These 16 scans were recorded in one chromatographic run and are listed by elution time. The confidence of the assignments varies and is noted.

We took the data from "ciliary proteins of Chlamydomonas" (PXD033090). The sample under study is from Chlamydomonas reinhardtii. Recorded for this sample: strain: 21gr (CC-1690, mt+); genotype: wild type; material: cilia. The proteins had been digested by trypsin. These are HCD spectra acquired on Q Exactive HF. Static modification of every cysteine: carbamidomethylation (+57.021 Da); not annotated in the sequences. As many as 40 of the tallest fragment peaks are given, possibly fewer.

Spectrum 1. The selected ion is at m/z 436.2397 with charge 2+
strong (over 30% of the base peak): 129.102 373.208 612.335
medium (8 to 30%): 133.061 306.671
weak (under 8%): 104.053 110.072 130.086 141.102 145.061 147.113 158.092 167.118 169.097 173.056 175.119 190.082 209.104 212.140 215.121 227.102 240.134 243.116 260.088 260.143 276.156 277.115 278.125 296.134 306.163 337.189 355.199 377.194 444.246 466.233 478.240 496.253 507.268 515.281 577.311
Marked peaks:
* 147.113 = y1
* 276.156 = y2
* 373.208 = y3
* 444.246 = y4
* 515.281 = y5
* 612.335 = y6
* 306.671 = y6(2+)
* 260.143 = b2
* 129.102 = y1-H2O
* 130.086 = y1-NH3
* 355.199 = y3-H2O
* 243.116 = b2-NH3
* 240.134 = int(PAA)
* 337.189 = int(PAAP)
* 466.233 = int(PAAPE)
* 104.053 = immonium M
Call: MKPAAPEK
Probability: 99%
Next best: none in contention

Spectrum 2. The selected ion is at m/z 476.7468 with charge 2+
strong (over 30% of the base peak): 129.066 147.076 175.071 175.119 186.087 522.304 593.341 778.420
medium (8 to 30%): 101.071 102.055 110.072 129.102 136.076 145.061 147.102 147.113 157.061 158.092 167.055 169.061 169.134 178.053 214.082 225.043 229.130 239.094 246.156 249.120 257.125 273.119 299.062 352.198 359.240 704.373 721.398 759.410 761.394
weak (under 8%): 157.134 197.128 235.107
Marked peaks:
* 175.119 = y1
* 246.156 = y2
* 359.240 = y3
* 522.304 = y4
* 593.341 = y5
* 721.398 = y6
* 778.420 = y7
* 175.071 = b2
* 158.092 = y1-NH3
* 229.130 = y2-NH3
* 704.373 = y6-NH3
* 761.394 = y7-NH3
* 157.061 = b2-H2O
* 214.082 = b3-H2O
* 147.076 = a2
* 145.061 = int(SG)
* 186.087 = int(GQ)
* 235.107 = int(AY)
* 257.125 = int(GQA)
* 273.119 = int(SGQ)
* 101.071 = immonium Q
* 136.076 = immonium Y
Call: SSGQAYIAR
Probability: 99%
Next best: none in contention

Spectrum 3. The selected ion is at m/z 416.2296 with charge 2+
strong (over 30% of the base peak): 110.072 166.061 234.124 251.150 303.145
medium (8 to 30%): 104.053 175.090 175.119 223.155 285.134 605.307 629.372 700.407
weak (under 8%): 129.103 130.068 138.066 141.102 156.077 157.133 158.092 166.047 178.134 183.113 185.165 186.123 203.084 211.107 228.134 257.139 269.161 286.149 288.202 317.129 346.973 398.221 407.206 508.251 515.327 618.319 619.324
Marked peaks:
* 175.119 = y1
* 515.327 = y4
* 629.372 = y5
* 700.407 = y6
* 203.084 = b2
* 317.129 = b3
* 158.092 = y1-NH3
* 286.149 = y2-NH3
* 175.090 = a2
* 104.053 = immonium M
Call: MANVIQR
Probability: 55%
Next best: something else, probability 45%

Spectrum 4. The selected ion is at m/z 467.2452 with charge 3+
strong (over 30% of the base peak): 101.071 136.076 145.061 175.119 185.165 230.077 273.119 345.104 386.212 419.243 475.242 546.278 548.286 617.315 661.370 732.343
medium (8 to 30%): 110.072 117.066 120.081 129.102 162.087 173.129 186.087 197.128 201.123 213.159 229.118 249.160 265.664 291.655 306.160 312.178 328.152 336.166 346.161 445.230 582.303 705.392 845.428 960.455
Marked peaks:
* 175.119 = y1
* 582.303 = y4
* 291.655 = y4(2+)
* 346.161 = b3
* 445.230 = b4
* 328.152 = b3-H2O
* 110.072 = immonium H
* 120.081 = immonium F
* 136.076 = immonium Y
Call: HAHVITSAPFYR with an M+1 precursor
Probability: 45%
Next best: something else, probability 55%

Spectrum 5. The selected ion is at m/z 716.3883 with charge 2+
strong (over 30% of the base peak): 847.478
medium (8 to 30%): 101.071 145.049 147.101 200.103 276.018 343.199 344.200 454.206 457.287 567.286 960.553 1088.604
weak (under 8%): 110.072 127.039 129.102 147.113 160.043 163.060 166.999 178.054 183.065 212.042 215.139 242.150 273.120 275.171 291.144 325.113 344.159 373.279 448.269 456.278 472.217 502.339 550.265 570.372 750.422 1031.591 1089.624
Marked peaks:
* 750.422 = y8
* 847.478 = y9
* 960.553 = y10
* 1031.591 = y11
* 1088.604 = y12
* 273.120 = b3
* 344.159 = b4
* 472.217 = b6
* 454.206 = b6-H2O
* 567.286 = b7-H2O
* 200.103 = int(QA)
* 242.150 = int(GAL)
* 448.269 = int(PPPR)
* 101.071 = immonium Q
Call: GSQAGALPPPRPAAAA
Probability: 90%
Next best: none in contention

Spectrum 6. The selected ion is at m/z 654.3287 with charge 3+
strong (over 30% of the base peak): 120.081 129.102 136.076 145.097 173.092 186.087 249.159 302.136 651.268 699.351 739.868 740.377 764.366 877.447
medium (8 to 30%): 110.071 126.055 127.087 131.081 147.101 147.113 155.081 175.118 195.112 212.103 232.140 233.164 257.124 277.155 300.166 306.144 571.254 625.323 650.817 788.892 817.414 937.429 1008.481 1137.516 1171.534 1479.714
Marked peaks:
* 175.118 = y1
* 937.429 = y8
* 1171.534 = y10
* 739.868 = y13(2+)
* 186.087 = b3
* 257.124 = b4
* 110.071 = immonium H
* 120.081 = immonium F
Call: GGAAAGPPPLPHPTDFSTNR with an M+1 precursor
Probability: 80%
Next best: something else, probability 20%

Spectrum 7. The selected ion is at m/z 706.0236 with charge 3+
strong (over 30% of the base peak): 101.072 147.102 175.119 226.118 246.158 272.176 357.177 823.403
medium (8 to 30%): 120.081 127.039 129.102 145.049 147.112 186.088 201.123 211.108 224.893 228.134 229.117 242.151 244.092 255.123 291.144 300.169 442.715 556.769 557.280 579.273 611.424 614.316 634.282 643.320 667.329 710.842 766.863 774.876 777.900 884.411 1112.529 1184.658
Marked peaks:
* 175.119 = y1
* 611.424 = y5
* 667.329 = y11(2+)
* 710.842 = y12(2+)
* 774.876 = y13(2+)
* 823.403 = y14(2+)
* 229.117 = b2
* 357.177 = b3
* 211.108 = b2-H2O
* 201.123 = a2
* 101.072 = immonium Q
Call: LDQLPQSGCCGCKPLLLR with an M+1 precursor
Probability: 90%
Next best: none in contention

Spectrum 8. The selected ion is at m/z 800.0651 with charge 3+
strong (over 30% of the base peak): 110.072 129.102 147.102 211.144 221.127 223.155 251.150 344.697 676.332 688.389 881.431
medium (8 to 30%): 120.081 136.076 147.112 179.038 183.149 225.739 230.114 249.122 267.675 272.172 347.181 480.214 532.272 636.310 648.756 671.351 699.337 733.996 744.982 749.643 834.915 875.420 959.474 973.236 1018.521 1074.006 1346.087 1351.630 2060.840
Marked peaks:
* 272.172 = y2
* 688.389 = y5
* 344.697 = y5(2+)
* 532.272 = y8(2+)
* 881.431 = y16(2+)
* 959.474 = y18(2+)
* 1074.006 = y20(2+)
* 251.150 = b2
* 480.214 = b4
* 636.310 = b6
* 671.351 = y5-NH3
* 347.181 = b3-H2O
* 223.155 = a2
* 110.072 = immonium H
* 136.076 = immonium Y
Call: HLNN(deam)GVPGPGAYGVPYDPYRPR with an M+1 precursor
Probability: 85%
Next best: something else, probability 15%

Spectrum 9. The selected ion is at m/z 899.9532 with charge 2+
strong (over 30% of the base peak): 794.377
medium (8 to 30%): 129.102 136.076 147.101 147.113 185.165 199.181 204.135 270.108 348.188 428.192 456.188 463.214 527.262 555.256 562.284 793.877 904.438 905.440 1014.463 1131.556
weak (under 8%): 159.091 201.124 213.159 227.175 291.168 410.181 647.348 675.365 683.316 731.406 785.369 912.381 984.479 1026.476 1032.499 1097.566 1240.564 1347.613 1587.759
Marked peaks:
* 147.113 = y1
* 204.135 = y2
* 291.168 = y3
* 348.188 = y4
* 463.214 = y5
* 562.284 = y6
* 675.365 = y7
* 904.438 = y10
* 1032.499 = y11
* 1131.556 = y12
* 793.877 = y16(2+)
* 213.159 = b2
* 129.102 = y1-H2O
* 785.369 = y16-NH3(2+)
* 185.165 = a2
* 270.108 = int(PN(deam)G)
* 456.188 = int(PN(deam)GW)
* 555.256 = int(PN(deam)GWV)
* 683.316 = int(PN(deam)GWVQ)
* 159.091 = immonium W
Call: IVPN(deam)GWVQGGDIVDGSGK
Probability: 95%
Next best: none in contention

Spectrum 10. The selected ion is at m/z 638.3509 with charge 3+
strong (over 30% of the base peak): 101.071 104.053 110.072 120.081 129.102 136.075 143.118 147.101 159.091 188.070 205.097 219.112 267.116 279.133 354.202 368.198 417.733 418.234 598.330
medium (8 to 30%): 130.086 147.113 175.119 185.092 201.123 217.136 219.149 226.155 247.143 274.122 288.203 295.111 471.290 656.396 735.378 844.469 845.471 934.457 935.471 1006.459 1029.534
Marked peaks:
* 147.113 = y1
* 471.290 = y5
* 598.330 = b5
* 368.198 = b6(2+)
* 417.733 = b7(2+)
* 129.102 = y1-H2O
* 130.086 = y1-NH3
* 201.123 = y2-NH3
* 110.072 = immonium H
* 418.234 = b7(2+) isotope
Call: VRDNLHVVLCFSPVGAK with an M+2 precursor
Probability: 85%
Next best: something else, probability 15%

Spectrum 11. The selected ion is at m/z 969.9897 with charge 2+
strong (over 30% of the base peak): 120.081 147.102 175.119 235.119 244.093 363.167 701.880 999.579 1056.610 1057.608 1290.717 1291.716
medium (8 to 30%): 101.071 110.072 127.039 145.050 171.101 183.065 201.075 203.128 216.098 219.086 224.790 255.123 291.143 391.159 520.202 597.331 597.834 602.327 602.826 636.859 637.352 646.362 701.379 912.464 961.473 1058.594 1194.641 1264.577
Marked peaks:
* 175.119 = y1
* 999.579 = y9
* 1056.610 = y10
* 597.331 = y11(2+)
* 1290.717 = y12
* 244.093 = b3
* 391.159 = b4
* 520.202 = b5
* 636.859 = y12-H2O(2+)
* 637.352 = y12-NH3(2+)
* 701.379 = y13-NH3(2+)
* 216.098 = a3
* 363.167 = a4
* 101.071 = immonium Q
* 110.072 = immonium H
* 120.081 = immonium F
* 597.834 = y11(2+) isotope
* 701.880 = y13-NH3(2+) isotope
* 1057.608 = y10 isotope
* 1291.716 = y12 isotope
Call: DAGFEQPHGPLTTGILER with an M+1 precursor
Probability: 80%
Next best: DAGFEQ(deam)PHGPLTTGILER, probability 5%

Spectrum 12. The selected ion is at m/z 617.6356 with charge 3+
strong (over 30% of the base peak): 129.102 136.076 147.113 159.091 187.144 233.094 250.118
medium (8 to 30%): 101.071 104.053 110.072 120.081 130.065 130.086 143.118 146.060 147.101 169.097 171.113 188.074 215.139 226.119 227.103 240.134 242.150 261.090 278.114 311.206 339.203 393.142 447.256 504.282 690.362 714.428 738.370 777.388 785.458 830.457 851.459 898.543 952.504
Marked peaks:
* 147.113 = y1
* 187.144 = y3(2+)
* 830.457 = y7
* 278.114 = b2
* 129.102 = y1-H2O
* 130.086 = y1-NH3
* 261.090 = b2-NH3
* 250.118 = a2
* 393.142 = int(YND)
* 110.072 = immonium H
* 136.076 = immonium Y
Call: NYYNDITHNN(deam)LDLIK
Probability: 30%
Next best: NYYNDITHN(deam)NLDLIK, probability 20%; something else, probability 50%

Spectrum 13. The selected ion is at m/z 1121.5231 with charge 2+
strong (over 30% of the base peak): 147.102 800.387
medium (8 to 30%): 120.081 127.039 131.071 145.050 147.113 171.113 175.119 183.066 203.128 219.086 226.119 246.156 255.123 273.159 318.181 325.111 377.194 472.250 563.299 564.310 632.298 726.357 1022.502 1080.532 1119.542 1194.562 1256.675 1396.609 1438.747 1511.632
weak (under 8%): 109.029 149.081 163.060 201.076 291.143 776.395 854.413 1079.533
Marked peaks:
* 175.119 = y1
* 246.156 = y2
* 377.194 = y3
* 563.299 = y5
* 726.357 = y6
* 854.413 = y7
* 1022.502 = y9
* 1079.533 = y10
* 1194.562 = y11
* 1396.609 = y13
* 1511.632 = y14
* 171.113 = b2
* 318.181 = b3
* 226.119 = int(GPA)
* 120.081 = immonium F
* 1080.532 = y10 isotope
Call: VAFLDNADSDN(deam)GPAQYSVMAR
Probability: 90%
Next best: none in contention

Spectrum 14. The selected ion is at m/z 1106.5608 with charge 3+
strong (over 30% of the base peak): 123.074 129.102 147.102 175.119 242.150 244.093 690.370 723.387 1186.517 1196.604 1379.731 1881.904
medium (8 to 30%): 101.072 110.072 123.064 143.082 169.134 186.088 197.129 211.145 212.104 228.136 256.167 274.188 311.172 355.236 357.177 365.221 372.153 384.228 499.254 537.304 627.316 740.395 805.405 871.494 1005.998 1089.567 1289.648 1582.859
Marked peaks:
* 537.304 = y4
* 723.387 = y5
* 1186.517 = y9
* 1881.904 = y16
* 1196.604 = y21(2+)
* 143.082 = b2
* 256.167 = b3
* 384.228 = b4
* 499.254 = b5
* 627.316 = b6
* 740.395 = b7
* 129.102 = y1-H2O
* 311.172 = int(PNV)
* 357.177 = int(LQD)
* 372.153 = int(QDQ)
* 101.072 = immonium Q
Call: AALQDQLGQPVSVKPNVNASISCTDWYQVK with an M+1 precursor
Probability: 75%
Next best: AALQDQLGQ(deam)PVSVKPNVNASISCTDWYQVK, probability 10%

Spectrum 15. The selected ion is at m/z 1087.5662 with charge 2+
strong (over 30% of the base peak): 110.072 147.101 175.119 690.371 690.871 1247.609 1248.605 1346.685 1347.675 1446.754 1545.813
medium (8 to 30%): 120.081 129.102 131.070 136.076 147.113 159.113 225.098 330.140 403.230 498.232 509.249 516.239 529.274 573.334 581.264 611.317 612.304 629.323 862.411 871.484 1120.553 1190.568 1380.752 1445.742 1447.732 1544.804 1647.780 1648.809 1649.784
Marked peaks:
* 175.119 = y1
* 403.230 = y3
* 573.334 = y5
* 1190.568 = y11
* 1247.609 = y12
* 1346.685 = y13
* 1445.742 = y14
* 1544.804 = y15
* 516.239 = b5
* 629.323 = b6
* 498.232 = b5-H2O
* 611.317 = b6-H2O
* 612.304 = b6-NH3
* 159.113 = a2
* 330.140 = int(NSQ)
* 1248.605 = y12 isotope
* 1446.754 = y14 isotope
* 1545.813 = y15 isotope
Call: SVNSQIVVVGASECGLAVVER with an M+1 precursor
Probability: 90%
Next best: none in contention

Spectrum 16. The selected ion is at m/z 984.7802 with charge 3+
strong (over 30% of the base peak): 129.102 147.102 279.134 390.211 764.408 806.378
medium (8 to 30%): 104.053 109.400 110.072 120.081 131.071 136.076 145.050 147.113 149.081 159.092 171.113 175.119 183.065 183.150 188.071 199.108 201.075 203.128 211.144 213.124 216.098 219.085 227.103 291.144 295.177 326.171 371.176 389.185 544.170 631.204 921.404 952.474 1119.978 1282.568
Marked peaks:
* 175.119 = y1
* 390.211 = y4
* 806.378 = y8
* 921.404 = y9
* 1119.978 = y19(2+)
* 1282.568 = y22(2+)
* 389.185 = b3
* 371.176 = b3-H2O
* 216.098 = int(GAS)
* 326.171 = int(PEV)
* 104.053 = immonium M
* 120.081 = immonium F
* 136.076 = immonium Y
Call: KMEPEVFMYDQ(deam)VFEKEDPGFDGASR
Probability: 50%
Next best: KMEPEVFMYDQVFEKEDPGFDGASR with an M+1 precursor, probability 30%; something else, probability 20%